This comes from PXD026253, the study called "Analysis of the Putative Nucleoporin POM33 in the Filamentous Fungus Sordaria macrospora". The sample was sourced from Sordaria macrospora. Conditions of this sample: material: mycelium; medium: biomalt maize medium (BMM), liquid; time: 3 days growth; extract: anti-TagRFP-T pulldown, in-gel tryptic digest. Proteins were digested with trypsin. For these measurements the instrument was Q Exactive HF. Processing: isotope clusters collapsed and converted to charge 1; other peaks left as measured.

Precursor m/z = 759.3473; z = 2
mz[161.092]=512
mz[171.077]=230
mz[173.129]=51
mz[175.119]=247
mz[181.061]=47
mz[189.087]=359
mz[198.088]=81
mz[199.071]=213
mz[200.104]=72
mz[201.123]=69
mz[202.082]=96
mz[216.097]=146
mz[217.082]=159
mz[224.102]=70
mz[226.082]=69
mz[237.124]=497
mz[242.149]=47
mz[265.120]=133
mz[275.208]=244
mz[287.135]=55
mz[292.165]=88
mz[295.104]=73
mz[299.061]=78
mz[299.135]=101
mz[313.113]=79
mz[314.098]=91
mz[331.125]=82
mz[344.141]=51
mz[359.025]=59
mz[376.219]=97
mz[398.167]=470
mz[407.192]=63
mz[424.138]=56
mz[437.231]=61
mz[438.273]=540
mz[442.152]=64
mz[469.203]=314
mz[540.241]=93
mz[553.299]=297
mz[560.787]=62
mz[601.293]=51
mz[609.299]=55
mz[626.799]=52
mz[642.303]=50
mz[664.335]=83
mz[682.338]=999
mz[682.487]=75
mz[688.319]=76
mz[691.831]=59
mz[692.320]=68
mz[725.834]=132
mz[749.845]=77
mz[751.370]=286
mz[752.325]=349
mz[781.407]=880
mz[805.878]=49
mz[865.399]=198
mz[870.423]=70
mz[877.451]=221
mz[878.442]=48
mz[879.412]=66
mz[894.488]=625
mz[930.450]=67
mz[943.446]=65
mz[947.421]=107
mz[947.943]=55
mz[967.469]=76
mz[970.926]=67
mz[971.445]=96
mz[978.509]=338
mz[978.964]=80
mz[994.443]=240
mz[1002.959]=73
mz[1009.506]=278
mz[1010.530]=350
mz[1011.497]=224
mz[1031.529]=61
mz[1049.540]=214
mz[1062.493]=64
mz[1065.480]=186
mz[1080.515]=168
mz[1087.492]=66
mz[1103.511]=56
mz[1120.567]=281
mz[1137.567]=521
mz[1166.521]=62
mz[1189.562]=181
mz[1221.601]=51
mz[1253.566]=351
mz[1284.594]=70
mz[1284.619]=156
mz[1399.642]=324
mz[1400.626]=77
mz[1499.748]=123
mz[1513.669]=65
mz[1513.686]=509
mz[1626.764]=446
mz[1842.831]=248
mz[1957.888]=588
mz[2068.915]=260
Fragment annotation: 175.119 (y1); 237.124 (a2); 265.120 (b2); 601.293 (y5-64); 688.319 (y6-64); 752.325 (y6); 865.399 (y7); 930.450 (y8-64); 994.443 (y8); 1065.480 (y9); 1166.521 (y10); 1189.562 (y11-64); 1253.566 (y11)
Top candidate: TYSTAEISEM[Oxidation]VDR
Conf.: fairly high
Alternatives: none
Mods: oxidation on M10
Explained intensity: 15%
Backbone bonds with an ion: 7 of 12
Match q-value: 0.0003
Source protein: NmrA-like domain-containing protein (SMACR_03511, A0A8S8ZJ96)
Residues: 263-275
Species: Sordaria macrospora
Measured neutral mass: 1516.680 Da